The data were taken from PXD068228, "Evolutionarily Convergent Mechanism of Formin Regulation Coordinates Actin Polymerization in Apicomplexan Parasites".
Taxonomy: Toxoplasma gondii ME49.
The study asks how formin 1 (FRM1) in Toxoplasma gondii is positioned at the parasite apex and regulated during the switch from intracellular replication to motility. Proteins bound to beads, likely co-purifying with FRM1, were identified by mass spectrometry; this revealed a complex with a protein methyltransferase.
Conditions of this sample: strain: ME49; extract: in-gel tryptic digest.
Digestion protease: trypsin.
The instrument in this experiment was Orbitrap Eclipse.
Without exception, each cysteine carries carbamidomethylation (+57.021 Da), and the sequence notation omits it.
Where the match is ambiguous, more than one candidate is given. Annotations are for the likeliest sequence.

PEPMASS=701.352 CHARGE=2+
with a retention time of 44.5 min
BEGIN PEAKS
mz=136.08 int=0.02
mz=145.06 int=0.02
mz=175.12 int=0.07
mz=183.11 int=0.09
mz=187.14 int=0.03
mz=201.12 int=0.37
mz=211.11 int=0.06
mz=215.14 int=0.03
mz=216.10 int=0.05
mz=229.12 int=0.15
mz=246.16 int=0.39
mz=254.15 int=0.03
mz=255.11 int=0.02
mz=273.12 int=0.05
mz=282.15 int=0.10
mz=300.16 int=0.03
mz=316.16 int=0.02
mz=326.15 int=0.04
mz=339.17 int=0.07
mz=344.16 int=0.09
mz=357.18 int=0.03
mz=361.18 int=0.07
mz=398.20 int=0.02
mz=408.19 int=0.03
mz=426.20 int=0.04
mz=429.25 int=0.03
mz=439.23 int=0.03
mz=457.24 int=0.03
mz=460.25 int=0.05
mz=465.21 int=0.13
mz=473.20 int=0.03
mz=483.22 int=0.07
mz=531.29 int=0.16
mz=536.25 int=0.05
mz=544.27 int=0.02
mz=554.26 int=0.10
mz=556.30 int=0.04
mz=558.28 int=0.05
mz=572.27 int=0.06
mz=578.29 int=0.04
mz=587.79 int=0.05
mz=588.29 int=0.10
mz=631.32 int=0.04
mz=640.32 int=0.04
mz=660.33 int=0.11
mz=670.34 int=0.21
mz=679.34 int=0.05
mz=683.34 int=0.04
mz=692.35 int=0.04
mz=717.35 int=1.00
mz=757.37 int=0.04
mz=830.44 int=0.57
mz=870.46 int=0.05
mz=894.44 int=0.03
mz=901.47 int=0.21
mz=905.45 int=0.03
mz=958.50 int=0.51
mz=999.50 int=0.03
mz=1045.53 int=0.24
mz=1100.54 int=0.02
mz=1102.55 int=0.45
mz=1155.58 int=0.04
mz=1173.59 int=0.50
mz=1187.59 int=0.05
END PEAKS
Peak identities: 175.12 (y1), 246.16 (y2), 361.18 (y3), 460.25 (y4), 531.29 (y5), 660.33 (y6), 717.35 (y7), 830.44 (y8), 901.47 (y9), 958.50 (y10), 1045.53 (y11), 1102.55 (y12), 1173.59 (y13), 229.12 (b2), 300.16 (b3), 357.18 (b4), 572.27 (b7), 344.16 (y3-17), 1155.58 (y13-18), 578.29 (y13-18(2+)), 211.11 (b2-18), 282.15 (b3-18), 339.17 (b4-18), 426.20 (b5-18), 483.22 (b6-18), 554.26 (b7-18), 201.12 (a2), 544.27 (a7), 692.35 (parent-18(2+)), 145.06 (internal-GS), 216.10 (internal-AGS), 273.12 (internal-AGSG)
ID: EVAGSGAIGEAVDAR, probability 99%
Elemental formula: C57H96N18O23 | Matched intensity: 80% | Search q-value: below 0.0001 | Protein: Transcription elongation factor SPT6 (SPT6, S8ESH5) | Location: 970-984 | Taxon: Toxoplasma gondii | Observed mass: 1400.689 Da